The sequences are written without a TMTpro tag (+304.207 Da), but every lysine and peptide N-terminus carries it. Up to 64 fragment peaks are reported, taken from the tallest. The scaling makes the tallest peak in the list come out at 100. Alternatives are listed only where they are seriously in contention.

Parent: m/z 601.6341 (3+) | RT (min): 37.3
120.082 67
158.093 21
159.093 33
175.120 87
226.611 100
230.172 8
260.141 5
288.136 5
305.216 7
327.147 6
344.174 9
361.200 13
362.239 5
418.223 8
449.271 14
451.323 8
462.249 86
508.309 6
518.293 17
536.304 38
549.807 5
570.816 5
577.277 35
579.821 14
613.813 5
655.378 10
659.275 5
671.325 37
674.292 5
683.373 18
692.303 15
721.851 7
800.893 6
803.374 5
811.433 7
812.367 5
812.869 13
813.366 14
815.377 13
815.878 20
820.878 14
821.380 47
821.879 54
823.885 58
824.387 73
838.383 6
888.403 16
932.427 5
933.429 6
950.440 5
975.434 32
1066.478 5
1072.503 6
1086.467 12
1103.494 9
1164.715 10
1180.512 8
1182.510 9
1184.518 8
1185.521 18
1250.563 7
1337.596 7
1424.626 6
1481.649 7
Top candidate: GSSFQSGRDDTWR (0.99)
Precursor error: +7.6 ppm
Share of listed intensity explained: 52%
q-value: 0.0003
Source protein: Exocyst complex component 2 (Exoc2, Q9D4H1)
Location: 430-442
Protein's organism: Mus musculus
Measured neutral mass: 1801.880 Da
Stretches of unproven order: S6-R8
Annotation: 120.082 = Imm-F | 158.093 = y1-NH3+ | 159.093 = Imm-W | 175.120 = y1+ | 260.141 = int. TW-CO | 288.136 = int. TW | 305.216 = intact tag | 344.174 = y2-NH3+ | 361.200 = y2+ | 362.239 = b1+ | 449.271 = b2+ | 462.249 = y3+ | 508.309 = a3+ | 518.293 = b3-H2O+ | 536.304 = b3+ | 577.277 = y4+ | 613.813 = b9++ | 655.378 = a4+ | 671.325 = b10++ | 674.292 = y5-H2O+ | 683.373 = b4+ | 692.303 = y5+ | 721.851 = b11++ | 811.433 = b5+ | 888.403 = y7-NH3+ | 975.434 = y8-NH3+ | 1103.494 = y9-NH3+ | 1250.563 = y10-NH3+ | 1337.596 = y11-NH3+ | 1424.626 = y12-NH3+

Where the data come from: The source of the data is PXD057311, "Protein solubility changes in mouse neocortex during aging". The specimen is from Mus musculus. Recorded for this sample: run type: fraction series; material: neocortex; fraction: basic pH fraction 54. The protease used was trypsin. The peptide ions were fragmented by HCD; the mass spectrometer was Orbitrap Exploris 480.